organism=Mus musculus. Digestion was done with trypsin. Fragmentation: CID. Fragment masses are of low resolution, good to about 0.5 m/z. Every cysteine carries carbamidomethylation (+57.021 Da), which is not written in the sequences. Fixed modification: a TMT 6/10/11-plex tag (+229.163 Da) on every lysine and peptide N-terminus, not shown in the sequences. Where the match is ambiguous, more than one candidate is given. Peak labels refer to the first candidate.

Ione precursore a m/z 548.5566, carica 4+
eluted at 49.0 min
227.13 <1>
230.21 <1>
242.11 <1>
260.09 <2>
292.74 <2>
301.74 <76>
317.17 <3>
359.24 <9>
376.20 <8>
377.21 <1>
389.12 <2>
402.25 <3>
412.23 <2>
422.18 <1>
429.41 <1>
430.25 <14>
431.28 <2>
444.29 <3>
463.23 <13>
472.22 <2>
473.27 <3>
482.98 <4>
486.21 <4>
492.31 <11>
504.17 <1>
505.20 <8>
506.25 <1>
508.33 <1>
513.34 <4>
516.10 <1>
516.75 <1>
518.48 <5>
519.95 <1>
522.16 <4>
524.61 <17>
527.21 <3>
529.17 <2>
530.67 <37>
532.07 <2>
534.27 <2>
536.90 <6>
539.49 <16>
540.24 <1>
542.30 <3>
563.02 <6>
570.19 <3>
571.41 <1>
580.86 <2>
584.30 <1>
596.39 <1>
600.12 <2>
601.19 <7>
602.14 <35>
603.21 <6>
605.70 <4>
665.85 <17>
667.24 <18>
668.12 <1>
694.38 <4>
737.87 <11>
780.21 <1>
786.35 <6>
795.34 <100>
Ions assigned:
376.20 y1 +K
505.20 y2 +E
602.14 y3 +P
301.74 y3 2+
430.25 b2 +TV
529.17 b3 +V
665.85 b8 2+
694.38 b9 2+ +G
737.87 b10 2+ +S
795.34 b11 2+ +D
412.23 b2-H2O
402.25 a2
359.24 y4 2+ or y1-NH3
377.21 y1 M+1
506.25 y2 M+1
603.21 y3 M+1
Candidate sequences:
1. TVVGKEEEGSDPEK | 99%
Mods: only the fixed ones; Elemental formula: C86[13C]12H162N19[15N]3O33; Calculated monoisotopic mass: 2190.1988 Da; Precursor error: -0.7 ppm; Intensity explained: 58%; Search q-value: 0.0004; Protein's organism: Mus musculus; Order not fixed by the main ion series: T1-V2, G4-E8